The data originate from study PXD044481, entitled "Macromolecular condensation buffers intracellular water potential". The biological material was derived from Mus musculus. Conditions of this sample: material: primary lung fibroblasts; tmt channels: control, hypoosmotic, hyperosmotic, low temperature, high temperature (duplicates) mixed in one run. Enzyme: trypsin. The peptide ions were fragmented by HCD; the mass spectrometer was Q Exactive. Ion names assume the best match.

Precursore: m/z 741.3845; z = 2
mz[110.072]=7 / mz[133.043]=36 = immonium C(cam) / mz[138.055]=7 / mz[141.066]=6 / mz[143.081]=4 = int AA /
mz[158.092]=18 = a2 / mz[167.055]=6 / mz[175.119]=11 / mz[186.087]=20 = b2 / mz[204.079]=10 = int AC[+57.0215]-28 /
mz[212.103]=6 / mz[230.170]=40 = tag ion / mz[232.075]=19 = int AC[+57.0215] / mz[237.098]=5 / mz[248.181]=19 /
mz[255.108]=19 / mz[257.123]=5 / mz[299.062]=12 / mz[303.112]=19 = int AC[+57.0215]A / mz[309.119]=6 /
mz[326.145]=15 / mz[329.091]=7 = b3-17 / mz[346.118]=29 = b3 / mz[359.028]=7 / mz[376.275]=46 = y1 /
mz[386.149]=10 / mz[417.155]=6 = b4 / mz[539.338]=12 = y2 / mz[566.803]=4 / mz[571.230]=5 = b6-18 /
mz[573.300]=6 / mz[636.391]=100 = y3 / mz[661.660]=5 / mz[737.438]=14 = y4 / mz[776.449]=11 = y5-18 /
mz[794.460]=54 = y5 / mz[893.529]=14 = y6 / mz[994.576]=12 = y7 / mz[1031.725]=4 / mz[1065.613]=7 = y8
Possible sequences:
1) NAC[+57.0215]AATVGTPYK[+229.1629] - 0.99
Molecular formula: C61[13C]4H105N16[15N]O20S | Precursor error: -0.2 ppm | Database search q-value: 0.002 | Organism: Mus musculus | Precursor neutral mass: 1480.754 Da